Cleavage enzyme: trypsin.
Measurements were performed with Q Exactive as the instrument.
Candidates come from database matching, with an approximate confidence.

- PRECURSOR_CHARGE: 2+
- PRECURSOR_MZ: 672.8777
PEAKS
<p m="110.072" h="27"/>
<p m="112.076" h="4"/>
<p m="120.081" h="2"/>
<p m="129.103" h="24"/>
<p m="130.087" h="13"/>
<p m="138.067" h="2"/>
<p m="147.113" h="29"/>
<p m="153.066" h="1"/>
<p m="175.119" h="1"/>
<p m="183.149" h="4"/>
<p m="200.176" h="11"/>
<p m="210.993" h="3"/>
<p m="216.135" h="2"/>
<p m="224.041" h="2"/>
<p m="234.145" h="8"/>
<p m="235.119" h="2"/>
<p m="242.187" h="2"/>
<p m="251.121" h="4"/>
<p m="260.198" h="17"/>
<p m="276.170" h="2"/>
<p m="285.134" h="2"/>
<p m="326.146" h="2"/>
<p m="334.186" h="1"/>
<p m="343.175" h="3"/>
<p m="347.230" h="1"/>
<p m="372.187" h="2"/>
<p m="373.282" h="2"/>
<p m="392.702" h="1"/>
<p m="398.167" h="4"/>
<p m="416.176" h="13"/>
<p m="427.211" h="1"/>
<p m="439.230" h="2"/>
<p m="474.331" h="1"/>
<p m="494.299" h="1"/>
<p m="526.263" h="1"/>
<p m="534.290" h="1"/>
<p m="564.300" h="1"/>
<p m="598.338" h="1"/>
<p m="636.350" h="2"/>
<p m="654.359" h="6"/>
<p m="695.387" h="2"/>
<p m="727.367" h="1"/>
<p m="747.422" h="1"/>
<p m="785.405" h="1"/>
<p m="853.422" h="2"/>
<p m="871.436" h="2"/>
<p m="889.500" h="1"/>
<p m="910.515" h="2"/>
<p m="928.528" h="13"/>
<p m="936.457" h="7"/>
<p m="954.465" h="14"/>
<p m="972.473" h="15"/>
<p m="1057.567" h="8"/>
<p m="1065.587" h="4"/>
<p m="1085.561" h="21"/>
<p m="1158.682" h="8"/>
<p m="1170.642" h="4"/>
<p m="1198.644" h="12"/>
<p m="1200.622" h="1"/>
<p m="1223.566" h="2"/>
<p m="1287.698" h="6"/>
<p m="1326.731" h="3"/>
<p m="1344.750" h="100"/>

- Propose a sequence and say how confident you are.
  ADRIAAEGSTLIK (99%)

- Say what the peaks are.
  {"129.103": "y1-H2O", "130.087": "y1-NH3", "147.113": "y1", "242.187": "y2-H2O", "260.198": "y2", "326.146": "b3-NH3", "343.175": "b3", "373.282": "y3", "392.702": "b8^2", "427.211": "b9-H2O^2", "439.230": "b4-NH3", "474.331": "y4", "598.338": "b6", "727.367": "b7", "747.422": "y7", "853.422": "b9-H2O", "871.436": "b9", "889.500": "y9", "954.465": "b10-H2O", "972.473": "b10", "1057.567": "a11", "1085.561": "b11", "1158.682": "y11", "1170.642": "a12", "1198.644": "b12", "1344.750": "parent"}

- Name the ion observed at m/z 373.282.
  m/z 373.282 is due to y3, that is, the last 3 residues (LIK), charge 1+.

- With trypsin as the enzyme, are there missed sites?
  The missed-cleavage count is 1, with no cut after R3.

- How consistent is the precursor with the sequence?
  The m/z should be 672.8777 in theory, so the error is 0.0 ppm.